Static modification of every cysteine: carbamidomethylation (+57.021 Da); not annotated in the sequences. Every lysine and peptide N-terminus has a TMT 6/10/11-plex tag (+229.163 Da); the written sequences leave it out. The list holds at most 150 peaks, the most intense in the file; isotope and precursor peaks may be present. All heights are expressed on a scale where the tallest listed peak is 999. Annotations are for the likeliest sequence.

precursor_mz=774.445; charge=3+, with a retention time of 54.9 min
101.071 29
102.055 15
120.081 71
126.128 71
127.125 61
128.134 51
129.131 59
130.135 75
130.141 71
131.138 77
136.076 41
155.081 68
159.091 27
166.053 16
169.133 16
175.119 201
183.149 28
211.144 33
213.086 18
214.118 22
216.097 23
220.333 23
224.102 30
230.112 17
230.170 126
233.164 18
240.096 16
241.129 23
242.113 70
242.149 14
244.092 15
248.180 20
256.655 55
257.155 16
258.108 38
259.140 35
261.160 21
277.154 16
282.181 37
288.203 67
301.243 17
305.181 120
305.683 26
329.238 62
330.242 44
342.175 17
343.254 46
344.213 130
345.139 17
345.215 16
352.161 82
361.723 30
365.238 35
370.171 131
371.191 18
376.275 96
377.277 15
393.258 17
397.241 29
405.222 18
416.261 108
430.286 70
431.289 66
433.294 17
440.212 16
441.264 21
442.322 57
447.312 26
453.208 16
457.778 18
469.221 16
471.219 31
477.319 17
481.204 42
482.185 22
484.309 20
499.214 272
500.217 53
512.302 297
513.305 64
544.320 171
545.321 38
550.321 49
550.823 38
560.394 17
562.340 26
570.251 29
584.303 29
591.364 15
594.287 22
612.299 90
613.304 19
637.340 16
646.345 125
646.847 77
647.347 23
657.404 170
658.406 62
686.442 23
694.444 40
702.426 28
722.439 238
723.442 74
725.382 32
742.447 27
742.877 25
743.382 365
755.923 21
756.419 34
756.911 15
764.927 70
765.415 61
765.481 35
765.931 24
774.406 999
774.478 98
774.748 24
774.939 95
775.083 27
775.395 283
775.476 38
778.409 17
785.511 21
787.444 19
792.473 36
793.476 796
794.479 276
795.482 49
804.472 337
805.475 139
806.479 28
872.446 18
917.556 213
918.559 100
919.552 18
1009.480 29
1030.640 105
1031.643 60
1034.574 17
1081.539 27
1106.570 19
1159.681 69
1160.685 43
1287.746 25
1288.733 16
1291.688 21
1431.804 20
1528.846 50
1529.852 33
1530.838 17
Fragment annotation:
| m/z | ion |
|---|---|
| 101.071 | imm. Q |
| 102.055 | imm. E |
| 120.081 | imm. F |
| 126.128 | reporter |
| 127.125 | reporter |
| 128.134 | reporter |
| 129.131 | reporter |
| 130.135 | reporter |
| 130.141 | reporter |
| 131.138 | reporter |
| 155.081 | int PG |
| 175.119 | y1 |
| 183.149 | int PL-CO |
| 211.144 | int PL |
| 216.097 | int SQ |
| 224.102 | int PGS-H2O |
| 230.112 | int QE-CO |
| 230.170 | tag ion |
| 233.164 | int LF-CO |
| 240.096 | int QE-H2O |
| 242.113 | int PGS |
| 242.149 | int LQ |
| 258.108 | int QE |
| 261.160 | int LF |
| 282.181 | int APL |
| 288.203 | y2 |
| 344.213 | b1 |
| 345.139 | int SQE |
| 345.215 | b1 M+1 |
| 370.171 | int PGSQ |
| 371.191 | int QEL |
| 416.261 | y3 |
| 441.264 | b2 |
| 484.309 | a3 |
| 499.214 | int PGSQE |
| 500.217 | int PGSQE M+1 |
| 512.302 | b3 |
| 513.305 | b3 M+1 |
| 544.320 | y4 |
| 545.321 | y4 M+1 |
| 612.299 | int PGSQEL |
| 613.304 | int PGSQEL M+1 |
| 657.404 | y5 |
| 658.406 | y5 M+1 |
| 694.444 | a5 |
| 722.439 | b5 |
| 723.442 | b5 M+1 |
| 755.923 | y13-H2O^2+ |
| 756.419 | y13-NH3^2+ |
| 764.927 | y13^2+ |
| 765.481 | a6 |
| 787.444 | y6-NH3 |
| 793.476 | b6 |
| 794.479 | b6 M+1 |
| 795.482 | b6 M+2 |
| 804.472 | y6 |
| 805.475 | y6 M+1 |
| 806.479 | y6 M+2 |
| 917.556 | y7 |
| 918.559 | y7 M+1 |
| 1030.640 | y8 |
| 1031.643 | y8 M+1 |
| 1034.574 | b9 |
| 1159.681 | y9 |
| 1160.685 | y9 M+1 |
| 1287.746 | y10 |
| 1291.688 | b11 |
| 1431.804 | y12 |
| 1528.846 | y13 |
| 1529.852 | y13 M+1 |
Candidate peptides:
  NPAPLAPGSQELLFLQQIR (0.99)
Modifications: only the fixed ones
Molecular formula: C103[13C]4H174N27[15N]O29
Calculated mass: 2320.3106 Da
Explained intensity: 58%
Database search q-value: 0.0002
Source protein: UvrABC system protein C (uvrC, A0ABX6NEL7)
Position in protein: 597-615
Species: Oceanidesulfovibrio marinus
Residues whose order the peaks leave open: P4-L5, G8-S9

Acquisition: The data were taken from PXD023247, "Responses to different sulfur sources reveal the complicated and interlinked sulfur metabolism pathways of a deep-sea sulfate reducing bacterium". Sample origin: Oceanidesulfovibrio marinus. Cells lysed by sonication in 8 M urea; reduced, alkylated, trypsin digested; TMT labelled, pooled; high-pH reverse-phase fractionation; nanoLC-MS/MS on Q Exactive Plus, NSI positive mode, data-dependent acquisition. Experimental condition: run type: fraction series; strain: CS1; material: cells. The digestion used trypsin. The spectra come from Q Exactive Plus, and fragmentation was by HCD.